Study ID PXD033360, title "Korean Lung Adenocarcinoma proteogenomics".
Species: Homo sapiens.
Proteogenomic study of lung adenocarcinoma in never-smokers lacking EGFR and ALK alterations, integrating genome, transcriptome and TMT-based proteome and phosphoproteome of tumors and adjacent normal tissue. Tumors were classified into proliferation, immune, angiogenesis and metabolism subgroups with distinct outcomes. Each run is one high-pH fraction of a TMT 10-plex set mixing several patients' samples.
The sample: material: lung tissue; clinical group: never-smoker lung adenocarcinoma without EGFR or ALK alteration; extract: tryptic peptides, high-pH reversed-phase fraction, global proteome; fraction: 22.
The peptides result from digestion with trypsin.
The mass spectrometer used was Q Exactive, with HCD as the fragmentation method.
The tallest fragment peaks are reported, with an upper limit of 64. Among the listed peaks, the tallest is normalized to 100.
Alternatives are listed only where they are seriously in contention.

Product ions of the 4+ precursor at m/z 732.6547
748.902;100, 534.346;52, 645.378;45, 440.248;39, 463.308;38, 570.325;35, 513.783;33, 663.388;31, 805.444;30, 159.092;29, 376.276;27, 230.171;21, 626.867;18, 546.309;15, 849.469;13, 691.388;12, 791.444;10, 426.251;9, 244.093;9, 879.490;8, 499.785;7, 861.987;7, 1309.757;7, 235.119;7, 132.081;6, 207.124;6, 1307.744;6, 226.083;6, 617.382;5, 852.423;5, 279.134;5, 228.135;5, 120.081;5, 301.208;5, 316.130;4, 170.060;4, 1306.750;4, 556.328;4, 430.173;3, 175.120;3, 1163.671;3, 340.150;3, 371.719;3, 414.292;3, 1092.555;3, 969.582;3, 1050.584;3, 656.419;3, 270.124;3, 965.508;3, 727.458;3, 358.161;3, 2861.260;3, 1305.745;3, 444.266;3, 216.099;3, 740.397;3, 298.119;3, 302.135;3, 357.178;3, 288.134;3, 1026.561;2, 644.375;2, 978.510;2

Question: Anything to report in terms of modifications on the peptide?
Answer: Yes. Mods: a TMT 6/10/11-plex tag on the N-terminus and a TMT 6/10/11-plex tag on K21.

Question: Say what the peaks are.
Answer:
376.276	y(1) +K(tmt)
463.308	y(2) +S
534.346	y(3) +A
663.388	y(4) +E
849.469	y(5) +W
978.510	y(6) +E
1092.555	y(7) +N
546.309	b(3) +(tmt)-STQ
645.378	b(4) +V
879.490	b(6) +PH
440.248	b(6)(2+)
1026.561	b(7) +F
513.783	b(7)(2+)
570.325	b(8)(2+) +L
626.867	b(9)(2+) +L
691.388	b(10)(2+) +E
748.902	b(11)(2+) +D
805.444	b(12)(2+) +L
861.987	b(13)(2+) +L
617.382	a(4)
207.124	internal PH-28
216.099	internal NE-28
226.083	internal NE-18
228.135	internal QV
235.119	internal PH
244.093	internal NE
288.134	internal EW-28
298.119	internal EW-18
316.130	internal EW
340.150	internal LED-18
357.178	internal LNE
358.161	internal LED
430.173	internal NEW
120.081	Imm-F
159.092	Imm-W
230.171	intact tag

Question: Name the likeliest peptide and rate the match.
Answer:
- (tmt)-STQVPHFLLEDLLLNEWEASK(tmt) 99%